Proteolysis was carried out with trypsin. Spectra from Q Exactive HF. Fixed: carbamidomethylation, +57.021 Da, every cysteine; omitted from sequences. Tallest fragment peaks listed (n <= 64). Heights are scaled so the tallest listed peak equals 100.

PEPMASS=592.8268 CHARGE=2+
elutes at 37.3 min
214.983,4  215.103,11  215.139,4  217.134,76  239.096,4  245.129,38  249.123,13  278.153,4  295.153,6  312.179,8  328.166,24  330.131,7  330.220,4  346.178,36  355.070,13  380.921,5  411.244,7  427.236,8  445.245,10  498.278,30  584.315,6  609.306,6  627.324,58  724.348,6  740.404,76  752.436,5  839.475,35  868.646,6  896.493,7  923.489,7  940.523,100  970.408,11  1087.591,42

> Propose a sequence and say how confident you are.
PFTVLESVHR
Assignment confidence: 99%
Runners-up: n/a

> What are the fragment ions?
217.13 a2, 245.13 b2, 249.12 internal-FT, 295.15 y2-NH3, 312.18 y2, 328.17 b3-H2O, 346.18 b3, 411.24 y3, 427.24 b4-H2O, 445.25 b4, 498.28 y4, 584.32 precursor-NH3^2+, 609.31 y5-H2O, 627.32 y5, 740.40 y6, 839.48 y7, 923.49 y8-NH3, 940.52 y8, 1087.59 y9

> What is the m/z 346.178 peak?
At m/z 346.178 the ion is b3, which denotes the first 3 residues (PFT), charge 1+.

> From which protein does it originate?
Acidic juvenile hormone-suppressible protein 1 (LOC113516266, A0ABM3N002), residues 95 to 104; the same sequence is also encoded elsewhere (other genes: 1).

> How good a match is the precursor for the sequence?
Since the calculated m/z is 592.8248, the error works out to +3.4 ppm.